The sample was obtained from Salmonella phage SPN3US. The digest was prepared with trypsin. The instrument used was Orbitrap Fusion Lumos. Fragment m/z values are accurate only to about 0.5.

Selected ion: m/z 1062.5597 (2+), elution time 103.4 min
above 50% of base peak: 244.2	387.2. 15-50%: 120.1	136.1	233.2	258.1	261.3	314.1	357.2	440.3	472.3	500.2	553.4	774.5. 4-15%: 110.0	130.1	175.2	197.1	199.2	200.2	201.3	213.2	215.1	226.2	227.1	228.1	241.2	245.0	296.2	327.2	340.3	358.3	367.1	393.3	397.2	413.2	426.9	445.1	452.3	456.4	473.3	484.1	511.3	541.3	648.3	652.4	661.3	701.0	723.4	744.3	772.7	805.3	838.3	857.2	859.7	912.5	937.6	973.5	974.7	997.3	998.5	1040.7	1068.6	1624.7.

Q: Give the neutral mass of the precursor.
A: Computed: 2123.105 Da. Method: (m/z − 1.00728) × 2.

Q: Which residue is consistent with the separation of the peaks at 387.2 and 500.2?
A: The gap is 113.0, which matches leucine or isoleucine (L/I), residue mass 113.1.

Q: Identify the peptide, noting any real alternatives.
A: C[+57.0215]PELPDTVQFVDAVIPVPK [high]

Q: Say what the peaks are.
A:
imm(F) 120.1
y1-NH3 130.1
y2-H2O 226.2
y2 244.2
b2 258.1
b3 387.2
y4 440.3
a4 472.3
b4 500.2
y5 553.4
y6 652.4
y7 723.4
b8 912.5
y9 937.6

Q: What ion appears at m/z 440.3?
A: m/z 440.3 is labelled y4, which refers to the last 4 residues (PVPK), charge 1+.

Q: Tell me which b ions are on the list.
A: b2, b3, b4 and b8.

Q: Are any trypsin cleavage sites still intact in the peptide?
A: No, none.

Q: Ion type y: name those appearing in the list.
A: y2, y4, y5, y6, y7 and y9.